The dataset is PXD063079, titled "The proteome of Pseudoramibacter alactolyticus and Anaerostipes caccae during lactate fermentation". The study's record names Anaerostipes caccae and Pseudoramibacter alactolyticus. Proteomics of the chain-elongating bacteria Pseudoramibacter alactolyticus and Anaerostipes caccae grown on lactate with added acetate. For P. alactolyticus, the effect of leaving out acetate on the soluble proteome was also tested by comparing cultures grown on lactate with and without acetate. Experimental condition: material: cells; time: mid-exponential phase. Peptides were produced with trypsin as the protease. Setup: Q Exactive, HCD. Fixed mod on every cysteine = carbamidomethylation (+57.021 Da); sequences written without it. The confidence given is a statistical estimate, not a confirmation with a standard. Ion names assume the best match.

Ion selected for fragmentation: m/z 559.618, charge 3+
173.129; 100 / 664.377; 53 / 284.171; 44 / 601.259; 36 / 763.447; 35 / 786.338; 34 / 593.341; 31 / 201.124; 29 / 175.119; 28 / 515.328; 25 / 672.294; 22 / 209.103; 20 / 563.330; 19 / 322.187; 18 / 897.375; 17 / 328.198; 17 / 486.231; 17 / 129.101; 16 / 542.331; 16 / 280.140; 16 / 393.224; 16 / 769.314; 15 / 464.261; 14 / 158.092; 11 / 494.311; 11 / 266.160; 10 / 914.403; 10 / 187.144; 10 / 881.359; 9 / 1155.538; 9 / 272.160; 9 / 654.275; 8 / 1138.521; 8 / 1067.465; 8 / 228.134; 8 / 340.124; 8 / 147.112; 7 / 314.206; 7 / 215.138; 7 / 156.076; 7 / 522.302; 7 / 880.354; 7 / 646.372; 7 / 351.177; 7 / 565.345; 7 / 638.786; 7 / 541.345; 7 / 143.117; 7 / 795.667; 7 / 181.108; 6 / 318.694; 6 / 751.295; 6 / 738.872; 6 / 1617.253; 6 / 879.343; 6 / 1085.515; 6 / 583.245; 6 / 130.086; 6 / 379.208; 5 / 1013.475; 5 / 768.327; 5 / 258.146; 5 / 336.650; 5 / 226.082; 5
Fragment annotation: y1-H2O at 129.101 | y1-NH3 at 130.086 | y1 at 147.112 | a2 at 173.129 | AH-CO internal at 181.108 | b2 at 201.124 | AH internal at 209.103 | VQ internal at 228.134 | y2-H2O at 266.160 | AHA internal at 280.140 | y2 at 284.171 | b3 at 314.206 | LAH internal at 322.187 | y6 2+ at 336.650 | SDH internal at 340.124 | AHAA internal at 351.177 | HAAV internal at 379.208 | LAHA internal at 393.224 | y4 at 486.231 | a5 at 494.311 | b5 at 522.302 | a6 at 565.345 | y5-H2O at 583.245 | b6 at 593.341 | y5 at 601.259 | b7-H2O at 646.372 | b7 at 664.377 | y6 at 672.294 | b8 at 763.447 | y7-H2O at 768.327 | y7-NH3 at 769.314 | y7 at 786.338 | y8-NH3 at 897.375 | y8 at 914.403 | y9 at 1013.475 | y10-NH3 at 1067.465 | y11-NH3 at 1138.521 | y11 at 1155.538
Leading candidate: SLLAHAAVQNADSDHK
How sure: 99%
Modifications: none
Monoisotopic mass: 1675.8278 Da
Backbone bonds with an ion: 12 of 15
Protein match: Oxidoreductase NAD-binding domain protein (HMP0721_1770, E6MID5)